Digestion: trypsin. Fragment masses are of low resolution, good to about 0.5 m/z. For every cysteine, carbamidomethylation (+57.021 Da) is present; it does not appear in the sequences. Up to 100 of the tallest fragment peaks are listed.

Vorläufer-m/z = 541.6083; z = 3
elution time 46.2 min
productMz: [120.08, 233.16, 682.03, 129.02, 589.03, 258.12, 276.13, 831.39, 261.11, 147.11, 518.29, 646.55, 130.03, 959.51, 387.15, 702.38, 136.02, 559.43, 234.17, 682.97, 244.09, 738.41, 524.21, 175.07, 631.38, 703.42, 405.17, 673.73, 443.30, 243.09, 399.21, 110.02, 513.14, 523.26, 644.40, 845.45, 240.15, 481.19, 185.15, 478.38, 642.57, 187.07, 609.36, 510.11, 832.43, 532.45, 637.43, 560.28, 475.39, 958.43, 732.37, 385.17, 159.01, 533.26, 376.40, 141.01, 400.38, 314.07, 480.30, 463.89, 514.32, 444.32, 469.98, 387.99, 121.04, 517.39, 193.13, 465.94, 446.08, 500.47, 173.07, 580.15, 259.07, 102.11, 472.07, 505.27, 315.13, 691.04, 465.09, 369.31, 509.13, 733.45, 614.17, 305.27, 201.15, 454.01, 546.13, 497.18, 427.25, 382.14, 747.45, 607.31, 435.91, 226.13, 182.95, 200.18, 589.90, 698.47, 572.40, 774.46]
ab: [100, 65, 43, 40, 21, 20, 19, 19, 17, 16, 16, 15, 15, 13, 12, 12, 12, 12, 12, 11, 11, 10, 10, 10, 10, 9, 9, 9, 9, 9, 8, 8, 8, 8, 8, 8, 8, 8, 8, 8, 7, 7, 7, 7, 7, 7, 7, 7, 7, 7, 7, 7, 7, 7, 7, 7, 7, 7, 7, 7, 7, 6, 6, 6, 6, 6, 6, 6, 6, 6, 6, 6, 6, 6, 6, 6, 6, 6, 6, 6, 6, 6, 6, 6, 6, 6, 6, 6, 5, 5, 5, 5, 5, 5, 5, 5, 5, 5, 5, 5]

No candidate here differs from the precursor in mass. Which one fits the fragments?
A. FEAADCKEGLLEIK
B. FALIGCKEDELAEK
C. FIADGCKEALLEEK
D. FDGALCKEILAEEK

The answer is C. The number of matched b and y ions is 5 for A, 9 for B, 17 for C and 12 for D.

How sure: 99%
Fragment annotation:
120.08	immonium F
233.16	a2+
682.03	y12++
129.02	y1-H2O+
589.03	y10++
258.12	y2-H2O+
276.13	y2+
831.39	y7+
261.11	b2+
147.11	y1+
518.29	y4+
646.55	y11++
959.51	y8+
702.38	y6+
738.41	y13++
631.38	y5+
405.17	y3+
243.09	b2-H2O+
832.43	y7+ iso1
480.30	y8++